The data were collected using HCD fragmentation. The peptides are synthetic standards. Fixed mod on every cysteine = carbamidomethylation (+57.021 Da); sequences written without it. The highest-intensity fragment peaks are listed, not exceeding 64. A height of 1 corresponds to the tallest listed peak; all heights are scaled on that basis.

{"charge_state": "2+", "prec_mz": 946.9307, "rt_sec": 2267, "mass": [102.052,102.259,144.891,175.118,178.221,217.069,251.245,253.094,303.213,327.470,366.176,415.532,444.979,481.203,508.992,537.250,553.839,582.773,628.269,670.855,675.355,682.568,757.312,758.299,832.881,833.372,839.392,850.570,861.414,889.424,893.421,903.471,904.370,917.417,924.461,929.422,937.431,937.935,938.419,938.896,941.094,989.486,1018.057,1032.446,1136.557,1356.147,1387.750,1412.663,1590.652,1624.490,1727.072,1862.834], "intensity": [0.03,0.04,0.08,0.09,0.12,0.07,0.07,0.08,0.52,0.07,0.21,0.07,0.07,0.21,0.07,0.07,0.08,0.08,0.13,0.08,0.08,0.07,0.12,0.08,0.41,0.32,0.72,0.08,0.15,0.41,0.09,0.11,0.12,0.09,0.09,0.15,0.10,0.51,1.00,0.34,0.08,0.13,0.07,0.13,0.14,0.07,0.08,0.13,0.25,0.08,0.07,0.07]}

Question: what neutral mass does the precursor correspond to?
Take the m/z, subtract 1.00728, multiply what remains by 2, and you get 1891.847 Da.

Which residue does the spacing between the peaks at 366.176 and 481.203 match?
The step is 115.027; aspartate (D) has residue mass 115.027 and matches it.

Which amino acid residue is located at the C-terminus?
It is arginine (R).

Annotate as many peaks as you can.
175.118,y1
253.094,int(HD)
303.213,y2
366.176,b3
481.203,b4
628.269,b5
675.355,y5
757.312,b6
832.881,y12^2+
861.414,y6
889.424,y13^2+
904.370,b7
937.935,prec-18^2+
938.419,prec-17^2+
989.486,y7
1032.446,b8
1136.557,y8
1412.663,y10
1590.652,b12

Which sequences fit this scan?
DIHDFEFQWQEDKR (confidence 99%)

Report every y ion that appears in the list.
y1, y2, y5, y6, y7, y8, y10, y12 and y13.

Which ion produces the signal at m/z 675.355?
Assignment for m/z 675.355: y5, i.e. the last 5 residues (QEDKR), charge 1+.